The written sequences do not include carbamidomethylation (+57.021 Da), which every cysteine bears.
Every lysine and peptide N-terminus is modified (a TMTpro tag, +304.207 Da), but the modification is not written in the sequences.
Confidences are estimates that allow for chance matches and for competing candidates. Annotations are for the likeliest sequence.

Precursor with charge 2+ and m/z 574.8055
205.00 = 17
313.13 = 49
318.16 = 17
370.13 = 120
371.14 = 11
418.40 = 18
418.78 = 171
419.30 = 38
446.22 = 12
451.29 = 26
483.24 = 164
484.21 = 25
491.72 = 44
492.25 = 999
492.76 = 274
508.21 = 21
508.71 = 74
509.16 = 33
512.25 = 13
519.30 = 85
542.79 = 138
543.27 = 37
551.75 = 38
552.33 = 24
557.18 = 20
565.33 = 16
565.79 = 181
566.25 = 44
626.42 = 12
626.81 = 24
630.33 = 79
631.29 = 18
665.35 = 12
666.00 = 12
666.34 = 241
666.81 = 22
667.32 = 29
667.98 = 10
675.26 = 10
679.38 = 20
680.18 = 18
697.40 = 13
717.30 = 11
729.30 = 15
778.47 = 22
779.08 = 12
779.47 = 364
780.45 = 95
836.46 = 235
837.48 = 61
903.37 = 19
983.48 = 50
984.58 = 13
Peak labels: 313.13 is y2 +M[+15.9949]F | 370.13 is y3 +G | 483.24 is y4 +L | 630.33 is y5 +F | 519.30 is b2 +DV | 666.34 is b3 +F | 779.47 is b4 +L | 836.46 is b5 +G | 983.48 is b6 +M[+15.9949] | 565.79 is precursor-H2O 2+ | 371.14 is y3 13C | 484.21 is y4 13C | 631.29 is y5 13C | 780.45 is b4 13C | 837.48 is b5 13C | 984.58 is b6 13C
Top hit: DVFLGM[+15.9949]F, confident, 99%
Mods: oxidation on M6 | Chemical formula: C48[13C]7H82N8[15N]2O14S | Error: +4.9 ppm | Share of listed intensity explained: 43% | Bond coverage: 5 of 6 | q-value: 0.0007 | Neutral mass: 1147.596 Da | Termini: one end was not made by the enzyme | Stretches of unproven order: D1-V2

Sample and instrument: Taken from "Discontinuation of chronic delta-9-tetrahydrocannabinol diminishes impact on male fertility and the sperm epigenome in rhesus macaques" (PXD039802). The origin of the sample is Macaca mulatta. Digestion protease: trypsin. Data acquired on Orbitrap Fusion. Fragment tolerance: 0.5 m/z.